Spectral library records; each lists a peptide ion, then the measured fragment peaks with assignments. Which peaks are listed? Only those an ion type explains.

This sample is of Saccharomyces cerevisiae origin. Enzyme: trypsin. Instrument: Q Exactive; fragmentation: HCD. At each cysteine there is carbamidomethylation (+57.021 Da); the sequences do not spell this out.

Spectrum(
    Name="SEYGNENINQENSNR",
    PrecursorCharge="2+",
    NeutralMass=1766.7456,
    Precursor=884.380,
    msms={
    136.0752: (39, "Y immonium"),
    172.0713: (3, "internal GN"),
    175.1184: (6, "y1"),
    189.0865: (8, "a2"),
    217.0812: (26, "b2"),
    244.0914: (5, "internal NE"),
    289.1616: (4, "y2"),
    376.1924: (8, "y3"),
    464.1763: (9, "internal EYGN"),
    490.2344: (30, "y4"),
    534.1793: (8, "b5-NH3"),
    619.2764: (23, "y5"),
    680.2568: (6, "b6"),
    730.3083: (7, "y6-NH3"),
    747.3387: (10, "y6"),
    844.3534: (24, "y7-NH3"),
    861.3782: (100, "y7"),
    907.3843: (8, "b8"),
    974.4576: (33, "y8"),
    1071.4875: (8, "y9-NH3"),
    1088.5087: (58, "y9"),
    1217.5453: (18, "y10")
}
)
How sure: confident

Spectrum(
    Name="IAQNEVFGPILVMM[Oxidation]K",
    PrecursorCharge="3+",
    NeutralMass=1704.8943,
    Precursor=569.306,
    msms={
    120.0807: (100, "F immonium"),
    129.1018: (34, "y1-H2O"),
    130.0861: (7, "y1-NH3"),
    147.1124: (26, "y1"),
    294.1470: (6, "y2"),
    343.1598: (23, "internal NEV"),
    361.1898: (9, "y3-CH4SO"),
    424.2390: (6, "y7²⁺"),
    425.1861: (35, "y3"),
    443.1877: (7, "internal AQNE"),
    460.2571: (8, "y4-CH4SO"),
    524.2546: (44, "y4"),
    556.2721: (28, "b5"),
    573.3438: (40, "y5-CH4SO"),
    637.3383: (49, "y5"),
    750.4247: (14, "y6"),
    842.4037: (10, "b8-NH3"),
    847.4666: (9, "y7"),
    859.4267: (11, "b8"),
    904.5002: (11, "y8"),
    987.5654: (9, "y9-CH4SO")
}
)
How sure: fairly confident

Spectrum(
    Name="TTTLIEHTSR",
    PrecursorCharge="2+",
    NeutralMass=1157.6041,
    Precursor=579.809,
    msms={
    175.1068: (27, "a2"),
    175.1179: (12, "y1"),
    185.0910: (27, "b2-H2O"),
    187.1431: (20, "internal TL-CO"),
    203.1015: (15, "b2"),
    215.1378: (20, "internal TL"),
    262.1492: (4, "y2"),
    276.1540: (9, "a3"),
    286.1381: (54, "b3-H2O"),
    304.1487: (11, "b3"),
    363.1965: (14, "y3"),
    371.6935: (9, "y6²⁺"),
    399.2215: (18, "b4-H2O"),
    417.2319: (11, "b4"),
    428.2350: (8, "y7²⁺"),
    469.7529: (14, "y8-H2O²⁺"),
    478.7593: (23, "y8²⁺"),
    482.2452: (4, "y4-H2O"),
    500.2551: (50, "y4"),
    529.2844: (6, "y9²⁺"),
    611.2869: (9, "y5-H2O"),
    629.2965: (77, "y5"),
    742.3806: (100, "y6"),
    855.4626: (37, "y7"),
    956.5108: (55, "y8")
}
)
How sure: confident

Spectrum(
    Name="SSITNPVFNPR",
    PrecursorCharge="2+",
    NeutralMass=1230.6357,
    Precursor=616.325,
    msms={
    120.0805: (7, "F immonium"),
    147.0760: (3, "a2"),
    157.0602: (6, "b2-H2O"),
    169.1330: (5, "internal PV-CO"),
    173.1277: (2, "internal SI-CO"),
    175.0707: (3, "b2"),
    175.1185: (3, "y1"),
    197.1277: (8, "internal PV"),
    201.1223: (2, "internal SI"),
    212.1020: (2, "internal NP"),
    215.1383: (6, "internal IT"),
    216.0969: (3, "internal TN"),
    255.1441: (9, "y2-NH3"),
    270.1438: (16, "b3-H2O"),
    272.1705: (10, "y2"),
    365.2043: (9, "y6²⁺"),
    371.1913: (7, "b4-H2O"),
    386.2128: (7, "y3"),
    389.2013: (6, "b4"),
    458.2379: (2, "internal NPVF"),
    503.2422: (2, "b5"),
    533.2812: (12, "y4"),
    632.3491: (6, "y5"),
    729.4014: (100, "y6"),
    843.4416: (19, "y7"),
    944.4905: (28, "y8")
}
)
How sure: confident

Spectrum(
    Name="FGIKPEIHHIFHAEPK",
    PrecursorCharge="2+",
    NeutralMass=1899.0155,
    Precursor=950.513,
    msms={
    129.1017: (100, "y1-H2O"),
    147.1119: (5, "y1"),
    205.0960: (9, "b2"),
    209.1021: (2, "internal HA"),
    226.1536: (10, "y2-H2O"),
    227.1014: (3, "internal PE"),
    242.1851: (12, "internal IK"),
    244.1642: (43, "y2"),
    285.1327: (4, "internal FH"),
    318.1791: (8, "b3"),
    320.1336: (4, "internal HAE-H2O"),
    338.1438: (6, "internal HAE"),
    340.1847: (5, "internal PEI"),
    355.1954: (15, "y3-H2O"),
    373.2063: (4, "y3"),
    398.2157: (2, "internal HIF"),
    428.2635: (3, "b4-H2O"),
    444.2430: (10, "y4"),
    446.2754: (3, "b4"),
    477.2432: (4, "internal PEIH"),
    485.2129: (6, "internal FHAE"),
    581.3035: (6, "y5"),
    614.3007: (5, "internal PEIHH"),
    670.3469: (3, "y11-H2O²⁺"),
    670.8464: (3, "y11-H2O²⁺ M+1"),
    727.3859: (7, "internal PEIHHI"),
    727.8779: (8, "y12²⁺"),
    728.3738: (21, "y6"),
    728.8865: (9, "b12²⁺"),
    785.4498: (5, "b7"),
    791.9246: (4, "y13²⁺"),
    792.4242: (6, "y13²⁺ M+1"),
    828.9322: (19, "b14²⁺"),
    829.4341: (27, "b14²⁺ M+1"),
    841.4529: (6, "y7"),
    922.5099: (9, "b8"),
    978.5104: (8, "y8"),
    1059.5668: (5, "b9"),
    1115.5692: (12, "y9"),
    1172.6541: (6, "b10"),
    1173.6554: (7, "b10 M+1"),
    1228.6570: (4, "y10"),
    1319.7190: (6, "b11"),
    1320.7289: (8, "b11 M+1"),
    1436.7396: (2, "y12-H2O"),
    1454.7474: (56, "y12"),
    1527.8193: (3, "b13"),
    1528.8245: (4, "b13 M+1"),
    1656.8580: (10, "b14")
}
)
How sure: confident

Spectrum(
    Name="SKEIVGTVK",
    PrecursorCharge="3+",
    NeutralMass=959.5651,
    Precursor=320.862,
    msms={
    129.1024: (100, "y1-H2O"),
    130.0864: (48, "y1-NH3"),
    147.1128: (70, "y1"),
    198.1237: (10, "b2-H2O"),
    216.1337: (26, "b2"),
    228.1702: (4, "y2-H2O"),
    240.1342: (21, "internal VGT-H2O"),
    246.1813: (30, "y2"),
    258.1445: (4, "internal VGT"),
    270.1817: (3, "internal IVG"),
    327.1653: (17, "b3-H2O"),
    329.2174: (4, "y3-H2O"),
    345.1768: (27, "b3"),
    347.2292: (16, "y3"),
    371.2277: (4, "internal KEI"),
    386.2396: (28, "y4-H2O"),
    399.2236: (20, "b8-NH3²⁺"),
    404.2501: (47, "y4"),
    430.2658: (7, "a4"),
    458.2606: (33, "b4")
}
)
How sure: confident